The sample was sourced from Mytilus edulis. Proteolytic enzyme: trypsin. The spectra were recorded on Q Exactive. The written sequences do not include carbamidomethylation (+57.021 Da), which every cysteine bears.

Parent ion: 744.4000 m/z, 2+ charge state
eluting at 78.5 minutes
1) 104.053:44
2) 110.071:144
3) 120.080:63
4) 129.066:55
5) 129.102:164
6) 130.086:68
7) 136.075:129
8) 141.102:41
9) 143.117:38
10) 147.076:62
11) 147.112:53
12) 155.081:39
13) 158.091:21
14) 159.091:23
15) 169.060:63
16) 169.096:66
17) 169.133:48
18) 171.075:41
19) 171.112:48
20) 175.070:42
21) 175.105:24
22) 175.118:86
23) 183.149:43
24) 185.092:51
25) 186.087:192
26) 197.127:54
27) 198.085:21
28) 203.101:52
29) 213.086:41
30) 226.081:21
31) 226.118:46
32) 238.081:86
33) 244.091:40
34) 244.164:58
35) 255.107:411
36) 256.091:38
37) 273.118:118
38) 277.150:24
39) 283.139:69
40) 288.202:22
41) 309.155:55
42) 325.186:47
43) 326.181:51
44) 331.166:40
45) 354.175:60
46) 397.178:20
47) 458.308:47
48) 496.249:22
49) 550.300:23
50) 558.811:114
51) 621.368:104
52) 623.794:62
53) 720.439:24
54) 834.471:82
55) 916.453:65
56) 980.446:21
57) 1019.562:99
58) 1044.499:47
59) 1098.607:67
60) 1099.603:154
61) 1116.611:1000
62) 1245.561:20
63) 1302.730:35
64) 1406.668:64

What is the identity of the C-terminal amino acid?
Arginine, symbol R.

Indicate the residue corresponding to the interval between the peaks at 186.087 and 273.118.
With a residue mass of 87.032, serine (S) matches the gap of 87.031.

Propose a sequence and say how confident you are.
GQSVPGQNVYGILR (prob. 99%)

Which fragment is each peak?
y1 +R (175.118), y2 +L (288.202), y4 +GI (458.308), y5 +Y (621.368), y6 +V (720.439), y7 +N (834.471), y9 +GQ (1019.562), y10 +P (1116.611), y10++ (558.811), b2 +GQ (186.087), b3 +S (273.118), y10-NH3++ (550.300), b2-NH3 (169.060), b3-H2O (255.107), b3-NH3 (256.091), b4-H2O (354.175), a2 (158.091), int. GI-CO (143.117), int. PG (155.081), int. VP-CO (169.133), int. GI (171.112), int. VP (197.127), int. PGQ (283.139), int. PGQNV (496.249), imm(Y) (136.075)

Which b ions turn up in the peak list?
b2 and b3.

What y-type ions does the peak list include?
y1, y2, y4, y5, y6, y7, y9 and y10.

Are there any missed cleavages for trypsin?
No, none.

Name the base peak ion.
m/z 1116.611 is due to y10, that is, the last 10 residues (PGQNVYGILR), charge 1+.